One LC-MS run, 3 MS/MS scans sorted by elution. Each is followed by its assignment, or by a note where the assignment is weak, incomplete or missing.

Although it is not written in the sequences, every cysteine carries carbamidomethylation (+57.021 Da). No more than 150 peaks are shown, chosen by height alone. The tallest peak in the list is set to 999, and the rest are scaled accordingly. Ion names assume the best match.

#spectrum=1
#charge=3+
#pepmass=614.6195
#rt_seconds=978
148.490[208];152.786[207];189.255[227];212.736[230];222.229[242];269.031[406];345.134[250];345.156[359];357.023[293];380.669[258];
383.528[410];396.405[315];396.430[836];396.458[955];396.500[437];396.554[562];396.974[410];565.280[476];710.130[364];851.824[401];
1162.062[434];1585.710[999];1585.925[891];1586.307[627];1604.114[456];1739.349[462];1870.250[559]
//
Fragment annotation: none made
Proposed sequence: unknown

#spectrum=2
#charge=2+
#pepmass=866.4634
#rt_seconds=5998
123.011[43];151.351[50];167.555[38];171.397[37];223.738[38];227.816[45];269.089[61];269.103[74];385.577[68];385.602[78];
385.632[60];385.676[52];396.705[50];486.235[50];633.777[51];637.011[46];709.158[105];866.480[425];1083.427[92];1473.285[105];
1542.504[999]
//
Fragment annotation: none made
Proposed sequence: no reliable match

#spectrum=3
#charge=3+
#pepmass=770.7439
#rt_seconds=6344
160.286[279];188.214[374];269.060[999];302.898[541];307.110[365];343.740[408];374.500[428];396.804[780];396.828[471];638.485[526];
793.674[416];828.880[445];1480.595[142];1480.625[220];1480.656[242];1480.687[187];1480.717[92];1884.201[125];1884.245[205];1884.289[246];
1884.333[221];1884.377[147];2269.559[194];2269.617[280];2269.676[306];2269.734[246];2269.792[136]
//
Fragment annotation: none made
Proposed sequence: none found

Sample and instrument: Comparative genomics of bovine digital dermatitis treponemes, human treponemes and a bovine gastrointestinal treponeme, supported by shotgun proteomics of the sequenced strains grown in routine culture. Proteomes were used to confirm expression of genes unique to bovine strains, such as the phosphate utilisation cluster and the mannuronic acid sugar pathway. Recorded for this sample: organism: Treponema phagedenis; material: cell pellet. The proteins underwent trypsin digestion. Mass spectrometer: Q Exactive.